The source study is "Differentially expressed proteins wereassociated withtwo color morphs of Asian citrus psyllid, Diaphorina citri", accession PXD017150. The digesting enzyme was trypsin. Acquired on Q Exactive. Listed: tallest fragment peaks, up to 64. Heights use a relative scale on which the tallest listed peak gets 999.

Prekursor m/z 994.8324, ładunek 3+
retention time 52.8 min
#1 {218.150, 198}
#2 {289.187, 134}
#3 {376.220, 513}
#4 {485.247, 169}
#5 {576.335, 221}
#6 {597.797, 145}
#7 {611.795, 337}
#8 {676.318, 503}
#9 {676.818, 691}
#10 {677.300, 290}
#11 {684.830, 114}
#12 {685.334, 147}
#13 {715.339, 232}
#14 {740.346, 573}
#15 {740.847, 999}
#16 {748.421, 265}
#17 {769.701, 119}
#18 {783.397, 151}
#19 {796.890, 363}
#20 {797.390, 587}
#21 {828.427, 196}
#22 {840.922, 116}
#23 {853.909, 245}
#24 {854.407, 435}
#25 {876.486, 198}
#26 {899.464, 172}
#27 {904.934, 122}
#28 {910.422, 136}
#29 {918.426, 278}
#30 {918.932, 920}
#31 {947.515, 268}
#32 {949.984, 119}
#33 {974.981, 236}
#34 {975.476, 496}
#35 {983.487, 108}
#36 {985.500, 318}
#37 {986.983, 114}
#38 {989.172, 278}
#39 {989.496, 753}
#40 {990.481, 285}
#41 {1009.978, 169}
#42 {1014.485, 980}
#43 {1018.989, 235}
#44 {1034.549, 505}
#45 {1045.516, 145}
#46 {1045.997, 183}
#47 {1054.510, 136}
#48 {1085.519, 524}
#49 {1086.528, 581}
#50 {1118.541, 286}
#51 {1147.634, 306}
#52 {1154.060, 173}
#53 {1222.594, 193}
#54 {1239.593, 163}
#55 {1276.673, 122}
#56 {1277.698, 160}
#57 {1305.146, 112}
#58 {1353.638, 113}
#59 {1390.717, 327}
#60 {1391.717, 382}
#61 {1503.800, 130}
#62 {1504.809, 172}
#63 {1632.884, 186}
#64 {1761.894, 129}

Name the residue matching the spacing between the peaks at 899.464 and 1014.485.
A gap of 115.021 fits aspartate (D), residue mass 115.027.

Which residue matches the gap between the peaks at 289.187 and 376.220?
For a gap of 87.033, the match is serine (S), with residue mass 87.032.

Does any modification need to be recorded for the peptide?
The answer is no.

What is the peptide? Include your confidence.
1) RQAETELADAHEQLNELSAQATSISAAK, confident, 99%

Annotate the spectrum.
b13 2+ iso1 at 740.847; b9 at 1014.485; b12 2+ iso1 at 676.818; b14 2+ iso1 at 797.390; b10 iso1 at 1086.528; b13 2+ at 740.346; b10 at 1085.519; y4 at 376.220; y11 at 1034.549; b12 2+ at 676.318; b17 2+ iso1 at 975.476; b15 2+ iso1 at 854.407; y14 iso1 at 1391.717; b14 2+ at 796.890; b11 2+ at 611.795; y14 at 1390.717; y12 at 1147.634; b16 2+ at 918.426; y10 at 947.515; y8 at 748.421; b15 2+ at 853.909; b17 2+ at 974.981; b6 at 715.339; y6 at 576.335; y9 at 876.486; y2 at 218.150; b7 at 828.427; b11 at 1222.594; b8 at 899.464; y15 iso1 at 1504.809; b4 at 485.247; b18-NH3 2+ at 1009.978; y3 at 289.187; y15 at 1503.800; y13 at 1276.673; y25-H2O 2+ at 1305.146

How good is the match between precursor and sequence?
The computed m/z is 994.8303; the error is therefore +2.1 ppm.

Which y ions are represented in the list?
y2, y3, y4, y6, y8, y9, y10, y11, y12, y13, y14 and y15.

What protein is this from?
Myosin heavy chain, muscle-like (LOC103512418, A0A3Q0IZQ4), residues 967 to 994.